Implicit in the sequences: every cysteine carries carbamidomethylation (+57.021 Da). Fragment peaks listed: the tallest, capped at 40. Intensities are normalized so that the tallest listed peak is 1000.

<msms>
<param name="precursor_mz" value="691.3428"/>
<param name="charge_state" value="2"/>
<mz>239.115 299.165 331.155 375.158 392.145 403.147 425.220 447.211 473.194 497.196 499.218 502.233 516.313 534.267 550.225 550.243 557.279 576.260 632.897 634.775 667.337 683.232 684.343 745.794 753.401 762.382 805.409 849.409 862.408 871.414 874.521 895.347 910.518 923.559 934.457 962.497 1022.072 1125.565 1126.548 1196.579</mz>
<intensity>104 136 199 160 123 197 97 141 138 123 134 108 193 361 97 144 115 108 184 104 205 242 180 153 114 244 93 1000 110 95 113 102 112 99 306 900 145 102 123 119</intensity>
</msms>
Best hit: ANAYLSDLGGCIK
Est. probability: 99%
Formula: C59H96N16O20S | Precursor mass error: +0.2 ppm | Backbone bonds with an ion: 6 of 12 | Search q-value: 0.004 | From protein: Aldehyde dehydrogenase 1A1 (Aldh1a1, P24549) | Location: 116-128 | Precursor neutral mass: 1380.671 Da | Termini: one end was not made by the enzyme
Annotation: b3-H2O 239.115 | y5 534.267 | y7 762.382 | y8 849.409 | y9 962.497 | y10 1125.565 | y11 1196.579

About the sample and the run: The biological material was derived from Mus musculus. Sample conditions: material: sperm from caudal epididymis; time: 8 weeks old; multiplexed genotypes: Tmem232 knockout and wild type. Protease used: trypsin. The mass spectrometer used for acquisition was timsTOF Pro. Fragment m/z values are singly charged equivalents where a charge could be assigned, and as recorded otherwise.